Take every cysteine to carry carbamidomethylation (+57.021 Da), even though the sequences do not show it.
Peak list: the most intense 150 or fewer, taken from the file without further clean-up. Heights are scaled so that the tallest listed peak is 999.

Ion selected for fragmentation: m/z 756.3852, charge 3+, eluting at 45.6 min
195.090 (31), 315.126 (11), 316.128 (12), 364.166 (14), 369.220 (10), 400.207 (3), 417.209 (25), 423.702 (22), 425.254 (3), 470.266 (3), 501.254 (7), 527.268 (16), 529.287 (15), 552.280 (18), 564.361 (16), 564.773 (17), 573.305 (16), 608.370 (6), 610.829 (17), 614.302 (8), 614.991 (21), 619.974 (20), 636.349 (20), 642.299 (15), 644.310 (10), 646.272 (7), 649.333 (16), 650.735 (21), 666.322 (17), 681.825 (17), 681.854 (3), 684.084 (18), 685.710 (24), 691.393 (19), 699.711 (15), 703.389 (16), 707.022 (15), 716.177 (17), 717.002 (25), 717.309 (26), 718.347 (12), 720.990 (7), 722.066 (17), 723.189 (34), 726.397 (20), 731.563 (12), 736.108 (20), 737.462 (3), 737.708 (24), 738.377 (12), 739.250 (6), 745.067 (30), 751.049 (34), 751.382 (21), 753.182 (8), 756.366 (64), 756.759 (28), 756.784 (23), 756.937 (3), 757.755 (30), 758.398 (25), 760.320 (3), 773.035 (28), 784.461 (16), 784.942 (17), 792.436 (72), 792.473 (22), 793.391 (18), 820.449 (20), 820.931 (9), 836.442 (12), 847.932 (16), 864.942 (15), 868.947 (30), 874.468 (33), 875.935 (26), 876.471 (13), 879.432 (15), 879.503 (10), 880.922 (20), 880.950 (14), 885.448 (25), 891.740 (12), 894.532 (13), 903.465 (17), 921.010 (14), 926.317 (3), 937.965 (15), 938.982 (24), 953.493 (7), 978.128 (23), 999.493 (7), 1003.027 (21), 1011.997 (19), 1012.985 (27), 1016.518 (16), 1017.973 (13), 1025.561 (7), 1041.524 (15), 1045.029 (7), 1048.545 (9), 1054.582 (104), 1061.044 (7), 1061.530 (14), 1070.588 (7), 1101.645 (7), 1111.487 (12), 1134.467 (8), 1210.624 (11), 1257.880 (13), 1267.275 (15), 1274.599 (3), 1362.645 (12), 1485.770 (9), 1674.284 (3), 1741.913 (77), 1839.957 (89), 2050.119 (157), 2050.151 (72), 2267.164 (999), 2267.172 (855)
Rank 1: CGPLVDLCRGPHIPNTSFVK (probable)
Elemental formula: C99H159N29O28S2
Monoisotopic mass: 2266.1351 Da
Error: -0.6 ppm
Order not fixed by the main ion series: C1-G2, P3-L4, L7-G10, P11-H12, P14-S17, F18-V19
Fragment assignments:
m/z 527.268: b5+
m/z 564.773: b10++
m/z 614.302: a6+
m/z 642.299: b6+
m/z 681.825: b12++
m/z 738.377: b13++
m/z 792.436: y7+
m/z 885.448: b16-H2O++
m/z 937.965: b17++
m/z 1025.561: y18++
m/z 1061.044: b19++
m/z 1111.487: b10-NH3+
m/z 1362.645: b12+
m/z 1839.957: y16+
m/z 2050.119: y18+
m/z 2267.164: p+

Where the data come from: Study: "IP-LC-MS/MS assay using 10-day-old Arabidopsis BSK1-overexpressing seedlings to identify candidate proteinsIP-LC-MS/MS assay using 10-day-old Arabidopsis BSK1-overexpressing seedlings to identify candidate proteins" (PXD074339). The material is from Arabidopsis thaliana. The protease used was trypsin. Spectra from timsTOF Pro, fragmentation method CID.